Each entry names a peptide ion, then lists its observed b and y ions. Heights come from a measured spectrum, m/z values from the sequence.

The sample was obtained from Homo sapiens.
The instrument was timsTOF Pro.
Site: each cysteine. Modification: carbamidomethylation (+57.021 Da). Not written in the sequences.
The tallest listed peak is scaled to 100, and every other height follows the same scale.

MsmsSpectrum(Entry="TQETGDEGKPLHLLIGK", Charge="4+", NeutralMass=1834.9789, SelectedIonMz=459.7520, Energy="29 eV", ions={204.134: (69, "y2"), 317.218: (77, "y3"), 445.795: (98, "y8(2+)"), 543.386: (71, "y5"), 680.445: (100, "y6"), 688.898: (83, "y13(2+)"), 793.529: (66, "y7"), 890.582: (65, "y8"), 1018.677: (28, "y9")})

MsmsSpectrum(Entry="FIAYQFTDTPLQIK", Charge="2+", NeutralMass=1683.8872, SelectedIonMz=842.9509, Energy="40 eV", ions={261.160: (61, "b2"), 332.197: (56, "b3"), 388.255: (61, "y3"), 495.260: (55, "b4"), 501.340: (59, "y4"), 598.392: (61, "y5"), 623.319: (56, "b5"), 699.440: (49, "y6"), 770.387: (57, "b6"), 814.467: (77, "y7"), 915.515: (31, "y8"), 986.462: (39, "b8"), 1062.583: (100, "y9"), 1190.642: (27, "y10"), 1353.705: (27, "y11"), 1424.742: (60, "y12")})

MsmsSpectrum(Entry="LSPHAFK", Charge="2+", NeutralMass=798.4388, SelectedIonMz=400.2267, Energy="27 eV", ions={294.181: (100, "y2"), 502.277: (55, "y4"), 506.272: (63, "b5"), 599.330: (83, "y5"), 686.362: (52, "y6")})

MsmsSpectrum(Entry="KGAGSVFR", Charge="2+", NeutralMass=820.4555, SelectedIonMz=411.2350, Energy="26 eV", ions={322.187: (25, "y2"), 421.256: (12, "y3"), 500.283: (14, "b6"), 508.288: (4, "y4"), 565.309: (26, "y5"), 636.346: (17, "y6"), 647.351: (12, "b7"), 693.368: (100, "y7")})

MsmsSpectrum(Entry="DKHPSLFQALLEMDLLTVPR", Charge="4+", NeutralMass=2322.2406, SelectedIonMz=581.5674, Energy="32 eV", ions={371.240: (48, "y3"), 472.288: (100, "y4"), 565.273: (23, "b5"), 569.306: (51, "b10(2+)"), 585.372: (35, "y5"), 625.848: (90, "b11(2+)"), 690.370: (51, "b12(2+)"), 813.483: (33, "y7"), 825.425: (7, "b7"), 926.487: (37, "b16(2+)"), 953.484: (23, "b8"), 1137.605: (24, "b10")})

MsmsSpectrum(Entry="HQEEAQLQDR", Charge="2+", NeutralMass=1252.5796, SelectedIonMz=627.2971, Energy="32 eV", ions={395.167: (100, "b3"), 531.289: (36, "y4"), 730.384: (33, "y6"), 859.427: (50, "y7"), 988.469: (18, "y8"), 1116.528: (22, "y9")})

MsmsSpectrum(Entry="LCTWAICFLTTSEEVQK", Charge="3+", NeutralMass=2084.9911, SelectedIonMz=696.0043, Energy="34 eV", ions={375.170: (25, "b3"), 632.286: (21, "b5"), 719.357: (32, "y6"), 745.370: (35, "b6"), 820.405: (36, "y7"), 921.452: (100, "y8"), 1034.536: (23, "y9"), 1052.469: (11, "b8"), 1181.605: (22, "y10")})

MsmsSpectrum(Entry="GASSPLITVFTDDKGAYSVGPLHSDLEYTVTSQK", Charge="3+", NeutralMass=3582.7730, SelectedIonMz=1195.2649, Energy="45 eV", ions={626.351: (21, "b7"), 745.380: (100, "b15(2+)"), 826.467: (69, "b9"), 837.920: (88, "y15(2+)"), 887.455: (68, "y16(2+)"), 1140.579: (80, "y21(2+)"), 1189.610: (75, "b12"), 1198.092: (10, "y22(2+)"), 1201.105: (40, "b24(2+)"), 1270.616: (20, "y11"), 1379.664: (50, "y25(2+)"), 1479.722: (53, "y27(2+)")})

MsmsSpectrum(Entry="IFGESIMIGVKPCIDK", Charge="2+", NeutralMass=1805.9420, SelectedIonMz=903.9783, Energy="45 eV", ions={261.160: (42, "b2"), 262.140: (75, "y2"), 318.181: (61, "b3"), 447.224: (64, "b4"), 534.256: (100, "b5"), 535.254: (45, "y4"), 632.307: (44, "y5"), 647.340: (72, "b6"), 760.402: (64, "y6"), 778.380: (48, "b7"), 859.471: (50, "y7"), 891.464: (68, "b8"), 916.492: (85, "y8"), 1029.576: (8, "y9"), 1047.554: (28, "b10"), 1160.617: (49, "y10"), 1273.701: (46, "y11")})